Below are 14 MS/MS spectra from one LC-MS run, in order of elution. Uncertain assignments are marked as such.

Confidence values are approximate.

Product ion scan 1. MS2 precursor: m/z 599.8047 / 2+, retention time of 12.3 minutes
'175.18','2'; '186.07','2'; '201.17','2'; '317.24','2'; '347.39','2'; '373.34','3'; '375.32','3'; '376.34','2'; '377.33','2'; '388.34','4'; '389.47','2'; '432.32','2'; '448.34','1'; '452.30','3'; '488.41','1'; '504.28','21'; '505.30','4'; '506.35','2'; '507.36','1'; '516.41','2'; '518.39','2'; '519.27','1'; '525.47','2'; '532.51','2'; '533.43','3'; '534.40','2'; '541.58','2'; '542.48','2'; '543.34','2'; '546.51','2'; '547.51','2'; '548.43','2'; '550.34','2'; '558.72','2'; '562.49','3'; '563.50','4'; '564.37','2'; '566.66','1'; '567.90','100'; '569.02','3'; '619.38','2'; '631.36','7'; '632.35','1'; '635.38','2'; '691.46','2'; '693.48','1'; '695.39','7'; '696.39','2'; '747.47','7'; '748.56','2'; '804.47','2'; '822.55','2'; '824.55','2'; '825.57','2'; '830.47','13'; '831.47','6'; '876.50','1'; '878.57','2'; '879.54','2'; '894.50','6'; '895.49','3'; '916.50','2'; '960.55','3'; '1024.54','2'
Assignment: [+304.2054]-FQDEAER
Conf.: 0.90
Competing matches: none
Elemental formula: C44[13C]7H79N14[15N]O18; Mass error: +1.3 ppm; Cleavages seen: 6 of 6; From protein: Lebercilin (Lca5, Q5U2Y9); Precursor neutral mass: 1197.595 Da
What each peak is:
y(4)	504.28
y(6)	747.47
b(3)	695.39
y(4) iso1	505.30
b(2)-H2O	562.49
b(1)	452.30
b(5)	895.49
y(3)	375.32
y(5)	619.38
y(6) iso1	748.56
b(6)	1024.54
b(3) iso1	696.39

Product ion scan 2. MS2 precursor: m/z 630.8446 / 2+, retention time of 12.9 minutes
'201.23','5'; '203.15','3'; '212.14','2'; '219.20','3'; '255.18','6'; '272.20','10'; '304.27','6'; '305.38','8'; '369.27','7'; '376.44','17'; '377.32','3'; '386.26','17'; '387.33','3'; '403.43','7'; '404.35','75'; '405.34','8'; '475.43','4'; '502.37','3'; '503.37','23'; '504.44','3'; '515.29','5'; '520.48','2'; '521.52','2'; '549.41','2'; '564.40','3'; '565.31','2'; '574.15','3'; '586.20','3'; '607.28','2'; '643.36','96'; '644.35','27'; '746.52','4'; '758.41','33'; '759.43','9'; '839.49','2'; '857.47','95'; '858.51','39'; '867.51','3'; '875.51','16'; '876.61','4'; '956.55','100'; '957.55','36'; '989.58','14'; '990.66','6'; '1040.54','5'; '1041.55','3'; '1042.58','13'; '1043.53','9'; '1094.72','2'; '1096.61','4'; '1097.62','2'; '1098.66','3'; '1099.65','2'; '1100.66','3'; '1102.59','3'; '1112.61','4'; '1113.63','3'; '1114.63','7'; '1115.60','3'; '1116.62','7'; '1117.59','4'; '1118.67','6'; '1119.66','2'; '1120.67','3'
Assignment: [+304.2054]-VVDQENPR
Conf.: 0.99
Competing matches: none
Elemental formula: C46[13C]7H89N16[15N]O18; Mass error: -2.4 ppm; Cleavages seen: 6 of 7; From protein: Vacuolar protein sorting 13 homolog A (Vps13a, A0A8I5ZVN0); Precursor neutral mass: 1259.675 Da
What each peak is:
y(5)	643.36
y(7)	857.47
b(1)	404.35
y(7) iso1	858.51
y(6)	758.41
y(5) iso1	644.35
b(2)	503.37
a(1)	376.44
y(3)	386.26
b(5)	875.51
b(6)	989.58
y(2)	272.20
y(6) iso1	759.43
b(1) iso1	405.34
y(3)-NH3	369.27
y(2)-NH3	255.18
b(6) iso1	990.66
y(4)	515.29
b(4)	746.52
b(5) iso1	876.61
a(2)	475.43
b(2) iso1	504.44
y(3) iso1	387.33
y(7)-H2O	839.49

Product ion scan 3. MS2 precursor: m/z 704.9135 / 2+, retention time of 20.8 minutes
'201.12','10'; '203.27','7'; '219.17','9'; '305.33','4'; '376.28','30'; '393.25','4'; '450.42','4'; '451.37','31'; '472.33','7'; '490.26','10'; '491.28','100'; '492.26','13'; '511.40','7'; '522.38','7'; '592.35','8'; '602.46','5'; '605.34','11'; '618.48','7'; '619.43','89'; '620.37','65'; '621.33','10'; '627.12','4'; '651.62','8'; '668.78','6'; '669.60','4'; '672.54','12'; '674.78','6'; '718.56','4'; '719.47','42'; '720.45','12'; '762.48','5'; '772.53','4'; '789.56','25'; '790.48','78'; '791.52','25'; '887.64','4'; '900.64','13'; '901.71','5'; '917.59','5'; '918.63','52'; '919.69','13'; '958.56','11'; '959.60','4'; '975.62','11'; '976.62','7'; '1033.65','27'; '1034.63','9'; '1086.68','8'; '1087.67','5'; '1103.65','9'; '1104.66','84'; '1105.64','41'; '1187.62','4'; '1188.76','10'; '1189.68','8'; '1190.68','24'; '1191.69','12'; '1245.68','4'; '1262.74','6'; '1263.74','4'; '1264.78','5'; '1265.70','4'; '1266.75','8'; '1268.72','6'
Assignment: [+304.2054]-ADEVAPAK[+304.2054]
Conf.: 0.99
Competing matches: none
Elemental formula: C48[13C]14H105N15[15N]2O19; Mass error: -4.2 ppm; Cleavages seen: 7 of 7; From protein: ATP-citrate synthase (Acly, P16638); Precursor neutral mass: 1407.812 Da
What each peak is:
b(2)	491.28
y(3)	619.43
b(5)	790.48
y(6)	918.63
b(4)	719.47
y(1)	451.37
b(1)	376.28
y(7)	1033.65
b(5) iso1	791.52
y(5)	789.56
y(6) iso1	919.69
y(6)-H2O	900.64
b(2) iso1	492.26
b(4) iso1	720.45
b(7)	958.56
y(7) iso1	1034.63
a(3)	592.35
y(2)	522.38
a(5)	762.48
y(6)-H2O iso1	901.71
b(6)	887.64
b(7) iso1	959.60

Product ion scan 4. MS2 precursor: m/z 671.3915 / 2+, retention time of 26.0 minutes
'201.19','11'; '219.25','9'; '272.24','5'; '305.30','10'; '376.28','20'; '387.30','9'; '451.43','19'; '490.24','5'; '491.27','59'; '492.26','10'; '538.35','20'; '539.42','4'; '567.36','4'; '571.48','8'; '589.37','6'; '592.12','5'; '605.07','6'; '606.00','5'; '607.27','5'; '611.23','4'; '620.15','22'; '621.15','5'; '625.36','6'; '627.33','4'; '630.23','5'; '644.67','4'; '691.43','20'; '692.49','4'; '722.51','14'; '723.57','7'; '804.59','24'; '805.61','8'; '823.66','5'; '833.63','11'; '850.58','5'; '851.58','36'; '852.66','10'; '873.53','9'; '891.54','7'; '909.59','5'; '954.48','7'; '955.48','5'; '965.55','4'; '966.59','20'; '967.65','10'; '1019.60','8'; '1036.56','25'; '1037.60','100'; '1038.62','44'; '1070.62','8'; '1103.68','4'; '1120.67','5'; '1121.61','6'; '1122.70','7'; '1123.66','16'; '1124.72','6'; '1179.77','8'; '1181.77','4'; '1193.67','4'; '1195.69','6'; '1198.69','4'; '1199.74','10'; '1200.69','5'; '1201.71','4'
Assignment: [+304.2054]-ADEALSK[+304.2054]
Conf.: 0.90
Competing matches: none
Elemental formula: C44[13C]14H100N14[15N]2O19; Mass error: -5.7 ppm; Cleavages seen: 6 of 6; Precursor neutral mass: 1340.768 Da
What each peak is:
b(2)	491.27
y(5)	851.58
b(5)	804.59
b(4)	691.43
b(1)	376.28
y(2)	538.35
y(6)	966.59
y(1)	451.43
y(4)	722.51
y(5)-H2O	833.63
y(5) iso1	852.66
y(6) iso1	967.65
b(2) iso1	492.26
b(6)-H2O	873.53
b(5) iso1	805.61
y(4) iso1	723.57
b(6)	891.54
b(4) iso1	692.49
y(2) iso1	539.42

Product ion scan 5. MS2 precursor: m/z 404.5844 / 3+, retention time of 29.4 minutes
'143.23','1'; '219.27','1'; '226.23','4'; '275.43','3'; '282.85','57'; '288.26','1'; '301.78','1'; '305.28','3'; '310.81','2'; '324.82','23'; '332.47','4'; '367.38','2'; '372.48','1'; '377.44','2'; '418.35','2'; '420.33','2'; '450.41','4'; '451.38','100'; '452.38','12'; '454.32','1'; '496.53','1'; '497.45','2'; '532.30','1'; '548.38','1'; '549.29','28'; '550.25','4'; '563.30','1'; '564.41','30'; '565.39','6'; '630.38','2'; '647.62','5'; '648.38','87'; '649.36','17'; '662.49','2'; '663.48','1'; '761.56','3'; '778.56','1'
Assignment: unknown
Precursor neutral mass: 1210.731 Da

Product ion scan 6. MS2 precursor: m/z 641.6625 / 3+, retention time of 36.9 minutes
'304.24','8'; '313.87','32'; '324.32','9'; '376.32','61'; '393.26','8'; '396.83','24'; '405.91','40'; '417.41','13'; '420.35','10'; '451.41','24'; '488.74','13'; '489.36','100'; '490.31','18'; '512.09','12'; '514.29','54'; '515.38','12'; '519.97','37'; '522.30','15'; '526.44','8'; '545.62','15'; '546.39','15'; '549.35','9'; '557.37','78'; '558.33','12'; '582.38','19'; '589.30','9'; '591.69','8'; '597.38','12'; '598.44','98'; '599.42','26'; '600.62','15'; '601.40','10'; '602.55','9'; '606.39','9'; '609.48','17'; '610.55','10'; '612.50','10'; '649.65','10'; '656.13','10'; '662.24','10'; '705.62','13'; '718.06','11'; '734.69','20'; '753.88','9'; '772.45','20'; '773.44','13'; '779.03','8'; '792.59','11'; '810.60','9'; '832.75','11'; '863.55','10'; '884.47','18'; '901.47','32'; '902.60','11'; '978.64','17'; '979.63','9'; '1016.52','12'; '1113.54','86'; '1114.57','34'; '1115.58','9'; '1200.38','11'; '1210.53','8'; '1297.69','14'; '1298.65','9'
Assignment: no reliable match
Precursor neutral mass: 1921.966 Da

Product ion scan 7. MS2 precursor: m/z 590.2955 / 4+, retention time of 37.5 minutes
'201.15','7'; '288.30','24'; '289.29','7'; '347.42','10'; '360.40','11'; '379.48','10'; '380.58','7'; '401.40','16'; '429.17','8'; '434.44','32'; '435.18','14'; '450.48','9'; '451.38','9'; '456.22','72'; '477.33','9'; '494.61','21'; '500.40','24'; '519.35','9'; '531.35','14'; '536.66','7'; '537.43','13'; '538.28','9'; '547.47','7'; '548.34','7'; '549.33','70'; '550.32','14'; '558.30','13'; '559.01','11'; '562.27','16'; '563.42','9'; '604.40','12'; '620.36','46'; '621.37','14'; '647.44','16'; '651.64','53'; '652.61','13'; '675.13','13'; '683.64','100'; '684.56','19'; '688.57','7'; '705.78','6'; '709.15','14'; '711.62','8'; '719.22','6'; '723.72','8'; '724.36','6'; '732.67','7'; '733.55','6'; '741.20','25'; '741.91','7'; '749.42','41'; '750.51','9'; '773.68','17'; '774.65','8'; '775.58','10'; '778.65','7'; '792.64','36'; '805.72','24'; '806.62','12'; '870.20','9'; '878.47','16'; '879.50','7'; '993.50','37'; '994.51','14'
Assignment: [+304.2054]-EDAEEDPERAHQM[+15.9949]VLLR
Conf.: 0.99
Competing matches: none
Elemental formula: C91[13C]7H160N29[15N]O35S; Mass error: -2.5 ppm; Cleavages seen: 12 of 16; From protein: Nuclear pore complex protein Nup107 (Nup107, P52590); Precursor neutral mass: 2357.153 Da
What each peak is:
y(11)²⁺	683.64
y(11)³⁺	456.22
b(2)	549.33
b(3)	620.36
b(4)	749.42
b(6)	993.50
b(11)²⁺	792.64
b(1)	434.44
y(12)²⁺	741.20
y(13)²⁺	805.72
y(4)	500.40
y(2)	288.30
y(12)³⁺	494.61
y(5)	647.44
y(3)	401.40
b(5)	878.47
b(6) iso1	994.51
b(3) iso1	621.37
b(2) iso1	550.32
b(2)-H2O	531.35
y(6)	775.58
b(4) iso1	750.51
y(14)²⁺	870.20
y(3)²⁺	201.15
b(9)²⁺	688.57
b(5) iso1	879.50

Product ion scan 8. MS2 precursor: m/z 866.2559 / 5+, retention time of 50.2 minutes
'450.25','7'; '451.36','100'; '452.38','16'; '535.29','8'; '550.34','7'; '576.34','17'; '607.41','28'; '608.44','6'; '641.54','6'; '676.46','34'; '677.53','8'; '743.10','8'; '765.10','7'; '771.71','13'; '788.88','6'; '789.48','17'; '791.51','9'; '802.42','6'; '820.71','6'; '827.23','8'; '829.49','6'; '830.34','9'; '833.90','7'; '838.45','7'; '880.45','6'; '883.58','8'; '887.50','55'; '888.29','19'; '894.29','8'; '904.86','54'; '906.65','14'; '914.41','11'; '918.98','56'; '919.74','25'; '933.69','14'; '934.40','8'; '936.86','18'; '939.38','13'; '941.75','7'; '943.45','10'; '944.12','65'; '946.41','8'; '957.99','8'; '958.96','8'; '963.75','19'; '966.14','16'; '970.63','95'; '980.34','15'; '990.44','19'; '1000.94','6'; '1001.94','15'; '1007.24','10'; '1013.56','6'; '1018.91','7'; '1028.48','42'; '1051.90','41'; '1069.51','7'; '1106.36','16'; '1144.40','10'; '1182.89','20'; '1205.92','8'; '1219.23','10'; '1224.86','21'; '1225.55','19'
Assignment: no peptide assigned
Precursor neutral mass: 4326.243 Da

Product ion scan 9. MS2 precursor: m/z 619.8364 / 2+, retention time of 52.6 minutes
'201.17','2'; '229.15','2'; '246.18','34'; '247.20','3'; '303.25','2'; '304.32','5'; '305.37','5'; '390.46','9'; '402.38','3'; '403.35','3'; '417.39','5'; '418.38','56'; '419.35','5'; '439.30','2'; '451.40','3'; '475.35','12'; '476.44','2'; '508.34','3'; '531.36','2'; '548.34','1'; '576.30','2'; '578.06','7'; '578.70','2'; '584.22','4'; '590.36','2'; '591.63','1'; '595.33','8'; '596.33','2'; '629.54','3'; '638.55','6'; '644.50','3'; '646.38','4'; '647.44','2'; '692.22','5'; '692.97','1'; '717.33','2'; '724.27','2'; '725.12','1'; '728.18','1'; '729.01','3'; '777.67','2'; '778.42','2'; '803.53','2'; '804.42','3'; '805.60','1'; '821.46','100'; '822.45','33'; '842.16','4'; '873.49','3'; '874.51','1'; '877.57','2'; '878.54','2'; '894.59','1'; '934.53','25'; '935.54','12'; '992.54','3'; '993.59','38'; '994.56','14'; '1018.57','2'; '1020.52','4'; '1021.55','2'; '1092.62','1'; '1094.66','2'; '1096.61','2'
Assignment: no peptide assigned
Precursor neutral mass: 1237.658 Da

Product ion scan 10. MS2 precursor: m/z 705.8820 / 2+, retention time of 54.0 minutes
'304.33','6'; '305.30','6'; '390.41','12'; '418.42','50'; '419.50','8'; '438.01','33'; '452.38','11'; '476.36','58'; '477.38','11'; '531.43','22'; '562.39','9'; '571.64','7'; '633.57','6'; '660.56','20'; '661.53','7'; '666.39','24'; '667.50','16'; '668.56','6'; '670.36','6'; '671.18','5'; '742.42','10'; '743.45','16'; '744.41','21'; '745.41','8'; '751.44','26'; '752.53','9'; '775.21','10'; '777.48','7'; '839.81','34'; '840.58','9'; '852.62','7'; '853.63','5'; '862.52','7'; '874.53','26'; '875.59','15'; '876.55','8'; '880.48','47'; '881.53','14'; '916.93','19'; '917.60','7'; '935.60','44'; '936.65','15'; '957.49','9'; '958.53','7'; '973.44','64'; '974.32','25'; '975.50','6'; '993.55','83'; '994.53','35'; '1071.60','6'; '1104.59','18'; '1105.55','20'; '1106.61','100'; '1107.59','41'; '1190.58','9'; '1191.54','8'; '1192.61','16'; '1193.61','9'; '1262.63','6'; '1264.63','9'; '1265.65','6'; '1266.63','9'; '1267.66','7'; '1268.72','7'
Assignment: [+304.2054]-LIEC[+57.0215]DTLSR
Conf.: 0.95
Competing matches: none
Elemental formula: C52[13C]7H103N16[15N]O20S; Mass error: +0.2 ppm; Cleavages seen: 4 of 8; Precursor neutral mass: 1409.749 Da
What each peak is:
y(8)	993.55
y(4)	476.36
b(1)	418.42
y(7)	880.48
b(5)	935.60
y(8) iso1	994.53
y(6)	751.44
b(2)	531.43
b(3)	660.56
b(5) iso1	936.65
y(7) iso1	881.53
a(1)	390.41
y(4) iso1	477.38
y(6) iso1	752.53
b(1) iso1	419.50
b(5)-H2O	917.60
b(3) iso1	661.53
y(7)-H2O	862.52

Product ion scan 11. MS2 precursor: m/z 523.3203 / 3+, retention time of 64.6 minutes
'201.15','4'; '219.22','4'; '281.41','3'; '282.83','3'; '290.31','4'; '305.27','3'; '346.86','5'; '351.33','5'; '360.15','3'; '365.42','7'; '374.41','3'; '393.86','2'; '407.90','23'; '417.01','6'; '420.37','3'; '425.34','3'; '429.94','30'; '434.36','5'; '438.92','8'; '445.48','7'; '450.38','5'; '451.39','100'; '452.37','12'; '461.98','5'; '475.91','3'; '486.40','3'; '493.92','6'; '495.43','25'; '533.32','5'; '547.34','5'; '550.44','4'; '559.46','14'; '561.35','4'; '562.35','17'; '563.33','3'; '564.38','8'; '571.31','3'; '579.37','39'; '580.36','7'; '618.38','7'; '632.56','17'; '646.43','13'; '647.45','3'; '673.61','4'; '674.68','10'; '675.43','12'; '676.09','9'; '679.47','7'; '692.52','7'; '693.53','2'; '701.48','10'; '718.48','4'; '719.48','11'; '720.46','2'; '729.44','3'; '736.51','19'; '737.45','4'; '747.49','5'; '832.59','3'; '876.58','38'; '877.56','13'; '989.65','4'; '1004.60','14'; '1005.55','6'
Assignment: [+304.2054]-DLLTELQK[+304.2054]
Conf.: 0.95
Competing matches: none
Elemental formula: C56[13C]14H122N16[15N]2O21; Mass error: -3.3 ppm; Cleavages seen: 7 of 7; From protein: Kinectin 1 (Ktn1, A0A8I6A4W2); Precursor neutral mass: 1566.939 Da
What each peak is:
y(1)	451.39
y(2)	579.37
b(5)	876.58
b(5)-H2O²⁺	429.94
b(6)²⁺	495.43
y(2)-NH3	562.35
b(7)²⁺	559.46
b(3)	646.43
b(5) iso1	877.56
y(3)-NH3	675.43
y(1) iso1	452.37
b(5)²⁺	438.92
a(3)	618.38
y(3)	692.52
y(2) iso1	580.36
b(4)	747.49
b(2)	533.32
y(1)-NH3	434.36
y(5)²⁺	461.98
b(6)	989.65
b(1)	420.37
b(4)²⁺	374.41
y(2)-NH3 iso1	563.33
b(3) iso1	647.45
y(3) iso1	693.53

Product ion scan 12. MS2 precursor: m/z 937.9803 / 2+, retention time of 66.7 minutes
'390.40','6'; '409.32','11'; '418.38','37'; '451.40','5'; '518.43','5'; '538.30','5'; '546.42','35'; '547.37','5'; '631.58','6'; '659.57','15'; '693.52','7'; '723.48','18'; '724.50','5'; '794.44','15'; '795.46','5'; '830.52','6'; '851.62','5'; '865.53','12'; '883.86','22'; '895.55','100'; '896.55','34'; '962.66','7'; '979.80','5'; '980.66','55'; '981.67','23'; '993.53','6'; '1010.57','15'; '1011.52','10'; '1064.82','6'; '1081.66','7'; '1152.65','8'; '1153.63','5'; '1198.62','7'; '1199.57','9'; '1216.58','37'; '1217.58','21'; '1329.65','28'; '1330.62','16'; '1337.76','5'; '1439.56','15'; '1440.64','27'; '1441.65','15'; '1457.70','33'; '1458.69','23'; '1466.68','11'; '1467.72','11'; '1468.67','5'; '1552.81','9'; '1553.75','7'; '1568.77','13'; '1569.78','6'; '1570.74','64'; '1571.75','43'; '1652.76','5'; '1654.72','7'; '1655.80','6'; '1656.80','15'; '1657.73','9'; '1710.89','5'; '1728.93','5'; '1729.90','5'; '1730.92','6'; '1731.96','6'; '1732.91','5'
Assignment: no reliable match
Precursor neutral mass: 1873.946 Da

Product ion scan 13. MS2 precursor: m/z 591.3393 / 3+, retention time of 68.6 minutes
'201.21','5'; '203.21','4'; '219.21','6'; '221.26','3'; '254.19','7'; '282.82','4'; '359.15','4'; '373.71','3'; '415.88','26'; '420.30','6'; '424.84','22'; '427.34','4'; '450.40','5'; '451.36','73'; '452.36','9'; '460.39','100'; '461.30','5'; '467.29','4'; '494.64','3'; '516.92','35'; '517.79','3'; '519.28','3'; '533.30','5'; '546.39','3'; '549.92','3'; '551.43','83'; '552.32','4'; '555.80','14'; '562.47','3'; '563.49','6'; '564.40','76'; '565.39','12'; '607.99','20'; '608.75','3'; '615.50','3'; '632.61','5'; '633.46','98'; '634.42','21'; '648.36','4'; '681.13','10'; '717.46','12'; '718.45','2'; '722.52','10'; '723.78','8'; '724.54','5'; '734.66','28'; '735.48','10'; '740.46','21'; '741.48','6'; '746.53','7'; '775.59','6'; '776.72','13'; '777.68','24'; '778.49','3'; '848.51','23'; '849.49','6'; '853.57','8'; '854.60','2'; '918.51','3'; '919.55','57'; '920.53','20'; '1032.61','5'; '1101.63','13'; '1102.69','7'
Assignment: [+304.2054]-M[+15.9949]VWTPLC[+57.0215]LK[+304.2054]
Conf.: 0.25
Competing matches: [+304.2054]-SLM[+15.9949]NSAINGIK[+304.2054] (0.05)
Precursor neutral mass: 1770.996 Da
What each peak is, assuming the first:
b(2)	551.43
y(2)	564.40
y(1)	451.36
y(2) iso1	565.39
b(2)-H2O	533.30
b(2) iso1	552.32
y(2)²⁺	282.82

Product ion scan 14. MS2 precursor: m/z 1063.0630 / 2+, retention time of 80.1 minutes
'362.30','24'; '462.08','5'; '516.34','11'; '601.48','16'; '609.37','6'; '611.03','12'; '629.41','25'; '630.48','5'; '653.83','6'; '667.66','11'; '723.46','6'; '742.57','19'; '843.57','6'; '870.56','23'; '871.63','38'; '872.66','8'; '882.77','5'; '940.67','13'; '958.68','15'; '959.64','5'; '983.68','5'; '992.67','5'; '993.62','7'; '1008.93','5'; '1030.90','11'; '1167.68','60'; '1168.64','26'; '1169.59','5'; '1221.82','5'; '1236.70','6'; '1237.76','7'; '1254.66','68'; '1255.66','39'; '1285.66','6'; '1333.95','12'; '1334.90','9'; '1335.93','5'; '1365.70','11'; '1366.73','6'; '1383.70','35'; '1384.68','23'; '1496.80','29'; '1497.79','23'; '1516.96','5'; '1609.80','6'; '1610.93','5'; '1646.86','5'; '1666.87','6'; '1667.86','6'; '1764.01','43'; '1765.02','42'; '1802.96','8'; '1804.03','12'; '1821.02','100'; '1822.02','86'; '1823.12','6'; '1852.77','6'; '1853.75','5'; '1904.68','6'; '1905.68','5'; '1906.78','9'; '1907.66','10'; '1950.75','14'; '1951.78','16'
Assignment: [+304.2054]-GPGLLESPSIFNFTADR
Conf.: 0.99
Competing matches: none
Elemental formula: C89[13C]7H149N24[15N]O29; Mass error: -2.1 ppm; Cleavages seen: 11 of 16; From protein: La ribonucleoprotein 4B (Larp4b, A0A8I6AUI4); Precursor neutral mass: 2124.111 Da
What each peak is:
y(11)	1254.66
y(10)	1167.68
y(16)	1764.01
y(11) iso1	1255.66
b(6)	871.63
y(12)	1383.70
y(13)	1496.80
y(10) iso1	1168.64
b(4)	629.41
b(1)	362.30
y(13) iso1	1497.79
y(12) iso1	1384.68
y(7)	870.56
b(5)	742.57
a(4)	601.48
b(7)	958.68
b(7)-H2O	940.67
b(3)	516.34
y(12)-H2O	1365.70
b(6) iso1	872.66
b(10)-H2O	1237.76
y(14)	1609.80
a(6)	843.57
y(6)	723.46
y(15)	1666.87
y(11)-H2O	1236.70
y(15) iso1	1667.86
y(5)	609.37
y(14) iso1	1610.93
y(16)²⁺	882.77
b(4) iso1	630.48
b(7) iso1	959.64
y(8)	983.68
b(12)	1516.96
b(13)-NH3	1646.86

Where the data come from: The sample under study is from Rattus rattus. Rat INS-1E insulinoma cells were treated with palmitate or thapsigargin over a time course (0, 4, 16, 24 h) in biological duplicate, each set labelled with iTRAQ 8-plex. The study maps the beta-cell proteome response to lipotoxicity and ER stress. Experimental condition: material: INS-1E insulinoma cells; strain: INS-1E. Enzyme: trypsin. Instrument: LTQ Orbitrap Velos, CID. Fragment m/z values are accurate only to about 0.5.